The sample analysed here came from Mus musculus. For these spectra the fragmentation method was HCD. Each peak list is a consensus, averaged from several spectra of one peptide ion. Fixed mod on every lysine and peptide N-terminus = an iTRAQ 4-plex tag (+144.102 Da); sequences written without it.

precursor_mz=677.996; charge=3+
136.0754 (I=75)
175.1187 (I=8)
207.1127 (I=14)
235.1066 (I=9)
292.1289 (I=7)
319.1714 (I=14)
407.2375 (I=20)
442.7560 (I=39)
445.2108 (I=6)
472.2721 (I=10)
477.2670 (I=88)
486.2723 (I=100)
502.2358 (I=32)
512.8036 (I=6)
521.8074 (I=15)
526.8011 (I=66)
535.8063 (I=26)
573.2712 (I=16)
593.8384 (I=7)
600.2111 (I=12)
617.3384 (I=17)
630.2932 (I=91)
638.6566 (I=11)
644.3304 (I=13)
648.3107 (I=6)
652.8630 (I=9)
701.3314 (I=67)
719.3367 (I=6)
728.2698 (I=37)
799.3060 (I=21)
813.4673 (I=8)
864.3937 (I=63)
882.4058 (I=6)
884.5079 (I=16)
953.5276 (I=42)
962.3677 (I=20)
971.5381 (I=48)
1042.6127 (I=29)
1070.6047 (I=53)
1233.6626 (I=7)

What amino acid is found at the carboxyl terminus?
Arginine, R.

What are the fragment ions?
175.1187 = y1 +R, 319.1714 = y3 +GS, 600.2111 = y6 +GGS(ph), 728.2698 = y8 +GA, 799.3060 = y9 +A, 962.3677 = y10 +Y, 813.4673 = b7, 407.2375 = b7²⁺, 884.5079 = b8 +A, 442.7560 = b8²⁺, 971.5381 = b9 +S, 486.2723 = b9²⁺, 1070.6047 = b10 +V, 535.8063 = b10²⁺, 1233.6626 = b11 +Y, 617.3384 = b11²⁺, 445.2108 = y5-H3PO4, 502.2358 = y6-H3PO4, 573.2712 = y7-H3PO4, 630.2932 = y8-H3PO4, 701.3314 = y9-H3PO4, 864.3937 = y10-H3PO4, 719.3367 = y17-H3PO4²⁺, 953.5276 = b9-H2O, 477.2670 = b9-H2O²⁺, 526.8011 = b10-H2O²⁺, 1042.6127 = a10, 207.1127 = int YA-CO, 235.1066 = int YA, 292.1289 = int YAG, 136.0754 = imm(Y)

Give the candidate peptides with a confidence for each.
#1 VRPASSAASVYAGAGGS(ph)GSR (probable)
#2 VRPASSAASVYAGAGGSGS(ph)R (unlikely)

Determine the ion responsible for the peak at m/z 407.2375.
m/z 407.2375 is labelled b7²⁺, which refers to the first 7 residues (VRPASSA), charge 2+.